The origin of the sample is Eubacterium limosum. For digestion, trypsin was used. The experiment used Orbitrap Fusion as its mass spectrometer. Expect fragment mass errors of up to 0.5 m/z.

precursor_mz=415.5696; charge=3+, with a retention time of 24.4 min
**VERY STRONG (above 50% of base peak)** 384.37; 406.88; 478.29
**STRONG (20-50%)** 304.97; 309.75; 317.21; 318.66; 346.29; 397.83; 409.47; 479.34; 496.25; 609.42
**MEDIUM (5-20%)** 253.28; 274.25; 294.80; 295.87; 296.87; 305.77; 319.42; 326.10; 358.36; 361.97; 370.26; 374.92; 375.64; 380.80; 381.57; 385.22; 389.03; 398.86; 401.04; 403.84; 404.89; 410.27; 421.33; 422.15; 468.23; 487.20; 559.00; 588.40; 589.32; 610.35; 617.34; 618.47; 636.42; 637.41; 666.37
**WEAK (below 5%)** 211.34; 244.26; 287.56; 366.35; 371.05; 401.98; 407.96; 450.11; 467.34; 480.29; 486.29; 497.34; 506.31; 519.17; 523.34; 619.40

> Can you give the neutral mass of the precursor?
From (m/z − 1.00728) × 3 we get 1243.687 Da.

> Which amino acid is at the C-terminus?
Arginine [R].

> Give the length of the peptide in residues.
Residue count: 11.

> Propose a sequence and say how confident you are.
KHGVTLMGFVR
Estimated probability: 99%
Next best: none close

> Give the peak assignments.
274.25 -> y2, 421.33 -> y3, 478.29 -> y4, 609.42 -> y5, 559.00 -> y10++, 523.34 -> b5, 636.42 -> b6, 318.66 -> b6++, 384.37 -> b7++, 479.34 -> y4 iso1, 610.35 -> y5 iso1, 637.41 -> b6 iso1

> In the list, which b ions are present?
b5, b6 and b7.

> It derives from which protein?
FdhD/NarQ family protein (B2M23_12655, A0AAC9QUR6), residues 237 to 247; the same sequence is also encoded elsewhere (other genes: 2).

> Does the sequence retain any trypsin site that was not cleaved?
Number missed: 1, directly after K1.